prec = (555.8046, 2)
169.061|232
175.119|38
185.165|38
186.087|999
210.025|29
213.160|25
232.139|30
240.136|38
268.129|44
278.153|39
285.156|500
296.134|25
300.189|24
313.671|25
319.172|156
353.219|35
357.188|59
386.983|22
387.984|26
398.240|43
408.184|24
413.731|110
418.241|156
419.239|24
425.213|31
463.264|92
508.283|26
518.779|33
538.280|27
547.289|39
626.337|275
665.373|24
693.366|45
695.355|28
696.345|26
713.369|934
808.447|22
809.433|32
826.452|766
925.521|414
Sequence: GQVLSAHVSGR
ID confidence: 99%
Mods: none
Molecular formula: C46H79N17O15
Error: +0.4 ppm
Explained intensity: 95%
Cleavages seen: 9 of 10
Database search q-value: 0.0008
Neutral mass: 1109.595 Da
Specificity: one end was not made by the enzyme
Order not shown by the fragments: G1-Q2
Fragment assignments:
  169.06 b2-NH3
  175.12 y1
  185.17 int(VL-CO)
  186.09 b2
  213.16 int(VL)
  232.14 y2
  268.13 b3-NH3
  278.15 y5++
  285.16 b3
  296.13 int(SAH)
  300.19 int(VLS)
  313.67 y6++
  319.17 y3
  357.19 y7++
  398.24 b4
  413.73 y8++
  418.24 y4
  463.26 y9++
  518.78 y10-NH3++
  547.29 precursor-NH3++
  626.34 y6
  665.37 a7
  693.37 b7
  695.36 y7-H2O
  696.35 y7-NH3
  713.37 y7
  808.45 y8-H2O
  809.43 y8-NH3
  826.45 y8
  925.52 y9

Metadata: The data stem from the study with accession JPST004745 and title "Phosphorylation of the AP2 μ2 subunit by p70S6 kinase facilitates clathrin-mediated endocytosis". The sample was sourced from Rattus rattus. Conditions of this sample: treatment: p70S6 kinase inhibitor. Digestion was done with trypsin. The peptide ions were fragmented by HCD; the mass spectrometer was LTQ Orbitrap Elite.